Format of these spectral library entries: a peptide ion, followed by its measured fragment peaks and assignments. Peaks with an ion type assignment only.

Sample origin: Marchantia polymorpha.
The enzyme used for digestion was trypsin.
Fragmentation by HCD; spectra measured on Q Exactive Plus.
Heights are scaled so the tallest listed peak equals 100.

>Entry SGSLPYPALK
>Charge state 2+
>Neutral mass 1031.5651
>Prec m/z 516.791
117.066 / 5 a2
129.102 / 8 y1-H2O
130.086 / 3 y1-NH3
136.075 / 6 imm(Y)
145.060 / 17 b2
147.112 / 9 y1
169.097 / 5 int(PA)
173.128 / 14 int(SL-CO)
183.112 / 3 int(SL-H2O)
201.123 / 6 int(SL)
204.097 / 4 a3
214.081 / 30 b3-H2O
232.092 / 48 b3
233.127 / 6 int(PY-CO)
260.195 / 6 y2
261.122 / 8 int(PY)
282.180 / 10 int(PAL)
327.165 / 13 b4-H2O
344.703 / 22 y6 2+
410.274 / 3 y4-H2O
428.285 / 65 y4
429.212 / 10 int(PYPA)
542.294 / 10 int(PYPAL)
591.349 / 9 y5
688.400 / 100 y6
801.480 / 6 y7
888.514 / 4 y8
Chance of being right: 99%

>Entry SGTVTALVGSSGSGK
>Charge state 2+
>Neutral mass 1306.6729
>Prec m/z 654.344
129.102 / 26 y1-H2O
147.113 / 14 y1
173.128 / 11 int(TV-CO)
201.123 / 11 int(TV)
204.134 / 22 y2
228.097 / 42 b3-H2O
246.108 / 39 b3
327.166 / 26 b4-H2O
348.185 / 16 y4
428.213 / 12 b5-H2O
435.219 / 11 y5
499.250 / 17 b6-H2O
522.250 / 15 y6
579.272 / 100 y7
612.335 / 11 b7-H2O
661.312 / 17 y8-NH3
678.339 / 64 y8
791.430 / 51 y9
862.465 / 46 y10
963.510 / 75 y11
1062.575 / 10 y12
Chance of being right: 99%

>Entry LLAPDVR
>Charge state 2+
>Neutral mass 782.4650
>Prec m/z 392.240
112.087 / 1 imm(R-NH3)
157.133 / 3 int(LA-CO)
158.092 / 2 y1-NH3
175.119 / 13 y1
185.128 / 3 int(LA)
199.180 / 84 a2
213.086 / 2 int(PD)
227.175 / 47 b2
243.637 / 21 y4 2+
257.160 / 3 y2-NH3
274.187 / 100 y2
279.156 / 5 y5 2+
284.123 / 3 int(APD)
298.212 / 4 b3
372.187 / 2 y3-NH3
383.189 / 1 int(APDV)
389.214 / 6 y3
469.240 / 3 y4-NH3
486.266 / 34 y4
540.278 / 3 y5-NH3
557.303 / 81 y5
670.387 / 21 y6
Chance of being right: 99%

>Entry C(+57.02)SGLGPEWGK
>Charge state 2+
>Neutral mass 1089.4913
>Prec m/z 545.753
129.102 / 33 y1-H2O
130.086 / 11 y1-NH3
133.043 / 52 a1
143.118 / 18 int(GL-CO)
147.113 / 23 y1
155.081 / 9 int(GP)
171.113 / 27 int(GL)
204.134 / 38 y2
220.075 / 49 a2
227.102 / 9 int(PE)
248.069 / 39 b2
284.123 / 15 int(GPE)
287.080 / 26 b3-H2O
305.091 / 78 b3
536.745 / 18 precursor-H2O 2+
616.309 / 35 y5
673.329 / 100 y6
786.409 / 16 y7
843.437 / 56 y8
930.465 / 29 y9
Chance of being right: 99%

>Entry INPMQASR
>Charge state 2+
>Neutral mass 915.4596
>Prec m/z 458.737
175.119 / 37 y1
200.139 / 8 a2
211.108 / 19 b2-NH3
228.134 / 25 b2
333.188 / 8 y3
345.173 / 64 y6 2+
461.246 / 30 y4
592.286 / 23 y5
689.338 / 100 y6
803.382 / 9 y7
Chance of being right: 99%

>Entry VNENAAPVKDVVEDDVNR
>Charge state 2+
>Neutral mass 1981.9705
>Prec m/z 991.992
175.118 / 13 y1
244.094 / 7 int(NE)
388.231 / 19 y3
429.170 / 7 int(NENA)
503.256 / 16 y4
528.240 / 12 b5
582.251 / 8 b6-NH3
599.280 / 14 b6
692.848 / 17 y12 2+
728.373 / 10 y13 2+
747.326 / 9 y6
820.912 / 13 y15 2+
846.396 / 9 y7
885.439 / 10 y16 2+
942.458 / 13 y17 2+
945.466 / 8 y8
982.981 / 8 precursor-H2O 2+
983.467 / 25 precursor-NH3 2+
1060.486 / 21 y9
1188.598 / 9 y10
1384.703 / 100 y12
1455.748 / 22 y13
1480.725 / 7 b14
1595.760 / 7 b15
Chance of being right: 99%